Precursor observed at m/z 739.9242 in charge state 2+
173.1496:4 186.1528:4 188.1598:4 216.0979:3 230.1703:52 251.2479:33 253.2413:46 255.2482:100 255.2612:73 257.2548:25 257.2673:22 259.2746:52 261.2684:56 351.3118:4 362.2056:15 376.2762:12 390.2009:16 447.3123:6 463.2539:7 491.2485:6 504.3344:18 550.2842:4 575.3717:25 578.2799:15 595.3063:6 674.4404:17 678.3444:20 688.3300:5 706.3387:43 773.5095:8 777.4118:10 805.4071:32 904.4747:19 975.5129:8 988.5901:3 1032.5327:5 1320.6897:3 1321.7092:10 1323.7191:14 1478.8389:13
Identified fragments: y1 376.2762 | y2 447.3123 | y3 504.3344 | y4 575.3717 | y5 674.4404 | y6 773.5095 | y8 988.5901 | b1 390.2009 | b2 491.2485 | b3 578.2799 | b4 706.3387 | b5 805.4071 | b6 904.4747 | b7 975.5129 | b8 1032.5327 | b4-H2O 688.3300 | a1 362.2056 | a2 463.2539 | a3 550.2842 | a4 678.3444 | a5 777.4118 | precursor 1478.8389 | cleaved tag 230.1703
Candidates, best first:
1. [+229.1629]-C[+57.0215]TSQVVAGAK[+229.1629] [0.99]
Modifications: a TMT 6/10/11-plex tag on the N-terminus, carbamidomethylation on C1 and a TMT 6/10/11-plex tag on K10
Molecular formula: C57[13C]8H113N15[15N]2O19S
Calculated mass: 1477.8328 Da
Mass error: +0.7 ppm
Share of listed intensity explained: 44%
Backbone bonds with an ion: 9 of 9
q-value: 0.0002
Observed mass: 1477.834 Da
Stretches of unproven order: none

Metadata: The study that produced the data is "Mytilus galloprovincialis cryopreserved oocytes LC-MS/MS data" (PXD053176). Organism(s): Mytilus galloprovincialis. Recorded for this sample: material: oocytes; multiplexed conditions: seawater control, DMSO 1.5 M, ethylene glycol 1.5 M, each cryoprotectant with flash freezing or monitored slow freezing; fraction: 5. Proteins were proteolysed with trypsin. Instrument for these spectra: LTQ Orbitrap Elite.